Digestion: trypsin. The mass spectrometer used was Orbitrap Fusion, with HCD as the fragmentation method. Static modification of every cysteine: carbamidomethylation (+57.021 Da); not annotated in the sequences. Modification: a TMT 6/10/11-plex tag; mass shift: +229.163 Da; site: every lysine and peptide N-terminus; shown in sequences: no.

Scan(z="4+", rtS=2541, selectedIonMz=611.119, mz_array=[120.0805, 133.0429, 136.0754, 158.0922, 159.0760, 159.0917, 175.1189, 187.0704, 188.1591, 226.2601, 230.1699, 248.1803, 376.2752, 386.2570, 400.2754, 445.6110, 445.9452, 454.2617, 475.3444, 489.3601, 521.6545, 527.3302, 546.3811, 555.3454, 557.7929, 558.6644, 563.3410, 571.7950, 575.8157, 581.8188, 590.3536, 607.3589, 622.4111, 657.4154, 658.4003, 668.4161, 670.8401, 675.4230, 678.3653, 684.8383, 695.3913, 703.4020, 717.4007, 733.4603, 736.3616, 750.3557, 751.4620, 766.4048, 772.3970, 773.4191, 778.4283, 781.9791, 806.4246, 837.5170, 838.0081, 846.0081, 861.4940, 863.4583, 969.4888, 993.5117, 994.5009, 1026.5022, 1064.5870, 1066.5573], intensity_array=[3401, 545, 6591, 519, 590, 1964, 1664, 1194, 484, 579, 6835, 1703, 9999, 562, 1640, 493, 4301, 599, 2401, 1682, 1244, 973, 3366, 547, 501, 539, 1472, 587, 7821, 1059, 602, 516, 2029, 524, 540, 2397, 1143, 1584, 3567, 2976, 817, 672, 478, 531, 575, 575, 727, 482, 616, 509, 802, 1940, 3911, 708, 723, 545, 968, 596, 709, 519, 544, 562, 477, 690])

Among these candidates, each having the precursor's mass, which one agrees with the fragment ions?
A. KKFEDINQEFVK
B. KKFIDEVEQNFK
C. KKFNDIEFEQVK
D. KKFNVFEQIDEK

Option A: KKFEDINQEFVK. Matches among the b and y ions: 11 for A, 2 for B, 5 for C and 3 for D.

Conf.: very strong
Peak annotations:
120.0805  imm F
230.1699  tag ion
376.2752  y(1)
445.9452  b(5) 3+
475.3444  y(2)
521.6545  b(7) 3+
546.3811  b(3) 2+
607.3589  b(9) 3+
622.4111  y(3)
668.4161  b(5) 2+
751.4620  y(4)
781.9791  b(7) 2+
846.0081  b(8) 2+